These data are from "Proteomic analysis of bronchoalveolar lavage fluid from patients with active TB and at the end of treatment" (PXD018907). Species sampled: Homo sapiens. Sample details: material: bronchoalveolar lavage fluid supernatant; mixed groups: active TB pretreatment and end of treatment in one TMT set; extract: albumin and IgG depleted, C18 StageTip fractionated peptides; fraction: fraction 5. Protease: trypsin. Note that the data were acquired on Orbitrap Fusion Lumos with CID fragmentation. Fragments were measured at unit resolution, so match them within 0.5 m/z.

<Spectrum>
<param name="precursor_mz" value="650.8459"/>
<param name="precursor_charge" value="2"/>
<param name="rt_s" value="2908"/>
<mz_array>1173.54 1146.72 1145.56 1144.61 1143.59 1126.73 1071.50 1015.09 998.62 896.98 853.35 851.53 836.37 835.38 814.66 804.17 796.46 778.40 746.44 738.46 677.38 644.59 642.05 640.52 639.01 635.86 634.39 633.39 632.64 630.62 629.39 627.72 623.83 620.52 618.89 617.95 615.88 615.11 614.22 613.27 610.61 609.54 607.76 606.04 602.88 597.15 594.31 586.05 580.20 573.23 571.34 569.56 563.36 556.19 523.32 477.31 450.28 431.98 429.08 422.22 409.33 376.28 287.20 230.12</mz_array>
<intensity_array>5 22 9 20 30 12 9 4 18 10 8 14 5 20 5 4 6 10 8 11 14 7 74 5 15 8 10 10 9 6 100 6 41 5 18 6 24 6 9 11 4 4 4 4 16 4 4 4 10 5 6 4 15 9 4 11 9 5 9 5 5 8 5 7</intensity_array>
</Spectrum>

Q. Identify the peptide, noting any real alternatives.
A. (tmt)-GYLNTGYQR
Confidence in the match: 99%

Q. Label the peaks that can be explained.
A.
* 642.05 = prec-18(2+)
* 835.38 = b6
* 998.62 = b7
* 563.36 = b3
* 851.53 = y7
* 677.38 = b4
* 1126.73 = b8
* 738.46 = y6
* 778.40 = b5
* 450.28 = b2
* 422.22 = a2
* 287.20 = b1
* 836.37 = b6 M+1
* 523.32 = y4

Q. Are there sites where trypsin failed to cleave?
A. No.

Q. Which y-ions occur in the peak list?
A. y4, y6 and y7.

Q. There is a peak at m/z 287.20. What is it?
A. Assignment for m/z 287.20: b1, i.e. the first residue (G), charge 1+.